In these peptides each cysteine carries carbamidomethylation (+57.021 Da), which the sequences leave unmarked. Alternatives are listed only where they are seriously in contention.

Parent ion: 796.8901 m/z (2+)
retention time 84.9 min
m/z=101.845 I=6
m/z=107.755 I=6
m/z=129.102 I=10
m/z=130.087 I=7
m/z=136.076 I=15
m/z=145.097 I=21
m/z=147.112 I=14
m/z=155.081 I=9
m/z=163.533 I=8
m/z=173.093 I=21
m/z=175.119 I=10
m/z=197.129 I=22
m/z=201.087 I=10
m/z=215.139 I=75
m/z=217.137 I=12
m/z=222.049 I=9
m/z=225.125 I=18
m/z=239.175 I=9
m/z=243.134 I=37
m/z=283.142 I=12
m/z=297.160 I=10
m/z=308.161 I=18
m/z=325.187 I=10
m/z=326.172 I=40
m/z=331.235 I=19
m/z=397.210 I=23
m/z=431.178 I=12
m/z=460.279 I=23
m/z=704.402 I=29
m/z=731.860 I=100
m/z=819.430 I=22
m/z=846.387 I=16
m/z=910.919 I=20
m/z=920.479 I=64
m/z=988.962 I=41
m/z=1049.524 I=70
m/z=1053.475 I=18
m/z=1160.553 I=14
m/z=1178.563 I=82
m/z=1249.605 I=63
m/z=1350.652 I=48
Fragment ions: 147.112 (y1) | 331.235 (y3) | 460.279 (y4) | 704.402 (y6) | 819.430 (y7) | 920.479 (y8) | 1049.524 (y9) | 1178.563 (y10) | 1249.605 (y11) | 1350.652 (y12) | 243.134 (b2) | 129.102 (y1-H2O) | 130.087 (y1-NH3) | 1160.553 (y10-H2O) | 225.125 (b2-H2O) | 326.172 (b3-H2O) | 397.210 (b4-H2O) | 215.139 (a2) | 145.097 (int(TA-CO)) | 155.081 (int(TA-H2O)) | 173.093 (int(TA)) | 201.087 (int(AE)) | 431.178 (int(TAEE))
First choice: ELTAEETDMLEALK
Confidence: firm, 99%
Mods: none; Precursor mass error: +0.3 ppm; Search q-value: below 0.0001; From protein: Thioredoxin, putative (TGME49_209950, A0A125YN61); Position in protein: 306-319; Measured neutral mass: 1591.766 Da

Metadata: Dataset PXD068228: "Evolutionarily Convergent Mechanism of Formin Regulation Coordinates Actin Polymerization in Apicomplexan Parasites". Organism: Toxoplasma gondii ME49. Sample details: strain: ME49; extract: in-gel tryptic digest. The protease here was trypsin. Which instrument? Orbitrap Eclipse.